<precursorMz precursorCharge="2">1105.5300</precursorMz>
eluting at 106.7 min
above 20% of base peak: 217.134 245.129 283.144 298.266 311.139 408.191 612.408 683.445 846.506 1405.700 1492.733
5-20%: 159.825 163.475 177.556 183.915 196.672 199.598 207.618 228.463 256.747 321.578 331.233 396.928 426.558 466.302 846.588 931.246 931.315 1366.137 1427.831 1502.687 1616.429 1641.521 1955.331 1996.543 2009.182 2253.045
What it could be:
1. FYPFYSEEDWYAPIAALK, very likely, 90%
Molecular formula: C110H144N20O29; Precursor error: +2.1 ppm; Matched intensity: 37%; Backbone bonds with an ion: 8 of 17; Measured neutral mass: 2209.045 Da; Termini: one end was not made by the enzyme; Order taken from the database: F1-Y2, F4-Y5, E7-W10, P13-A15, A16-K18
Annotation: a2 (283.144) | b2 (311.139) | y3 (331.233) | b3 (408.191) | int. PIAAL (466.302) | y6 (612.408) | y7 (683.445) | y8 (846.506) | y12 (1405.700) | y13 (1492.733)

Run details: Protease used: trypsin. Instrument for these spectra: Q Exactive.